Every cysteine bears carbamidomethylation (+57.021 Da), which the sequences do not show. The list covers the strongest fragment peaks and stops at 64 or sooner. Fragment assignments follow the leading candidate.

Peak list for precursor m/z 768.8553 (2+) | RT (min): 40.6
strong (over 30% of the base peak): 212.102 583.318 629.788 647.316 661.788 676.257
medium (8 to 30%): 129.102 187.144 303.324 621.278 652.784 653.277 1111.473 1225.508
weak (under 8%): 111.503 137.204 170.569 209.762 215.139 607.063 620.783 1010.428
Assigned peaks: 647.316 [y5]; 1010.428 [y8]; 1111.473 [y9]; 1225.508 [y10]; 661.788 [y11++]; 215.139 [b2]; 129.102 [y1-H2O]; 583.318 [y5-CH4SO]; 629.788 [y11-CH4SO++]; 652.784 [y11-H2O++]; 653.277 [y11-NH3++]; 187.144 [a2]; 212.102 [internal-PN]; 676.257 [internal-PNTM[+15.9949]TD]
Best candidate: LTPNTM[+15.9949]TDPM[+15.9949]QQK (prob. 90%)
Mods: oxidation on M6 and oxidation on M10
Elemental formula: C62H105N17O24S2
Error: +0.0 ppm
Matched intensity: 85%
Bonds covered: 5 of 12
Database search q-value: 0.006
Neutral mass: 1535.696 Da
Order taken from the database: L1-T2, M6-D8, P9-K13

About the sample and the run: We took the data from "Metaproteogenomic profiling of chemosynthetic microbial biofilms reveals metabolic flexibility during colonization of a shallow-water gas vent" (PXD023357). Cleavage enzyme: trypsin.